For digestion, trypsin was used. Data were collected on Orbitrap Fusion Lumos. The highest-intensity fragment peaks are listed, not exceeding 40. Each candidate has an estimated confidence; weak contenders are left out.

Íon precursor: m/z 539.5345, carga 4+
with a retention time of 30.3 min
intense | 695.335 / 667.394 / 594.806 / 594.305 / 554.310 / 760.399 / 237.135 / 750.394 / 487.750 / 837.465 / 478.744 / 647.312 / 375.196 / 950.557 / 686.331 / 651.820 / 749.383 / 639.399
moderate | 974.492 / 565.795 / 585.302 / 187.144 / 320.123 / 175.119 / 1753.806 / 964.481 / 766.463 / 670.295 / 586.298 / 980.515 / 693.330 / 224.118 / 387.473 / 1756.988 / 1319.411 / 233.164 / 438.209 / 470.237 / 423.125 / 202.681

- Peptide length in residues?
  20 amino acid residues.

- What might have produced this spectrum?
  VHFLGLVSDGGVHSHTSHLR
Certainty: 0.99

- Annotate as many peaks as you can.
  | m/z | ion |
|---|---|
| 175.119 | y1 |
| 974.492 | y8 |
| 487.750 | y8++ |
| 565.795 | y10++ |
| 594.305 | y11++ |
| 651.820 | y12++ |
| 695.335 | y13++ |
| 237.135 | b2 |
| 554.310 | b5 |
| 667.394 | b6 |
| 766.463 | b7 |
| 478.744 | y8-H2O++ |
| 585.302 | y11-H2O++ |
| 686.331 | y13-H2O++ |
| 639.399 | a6 |
| 594.806 | y11++ 13C |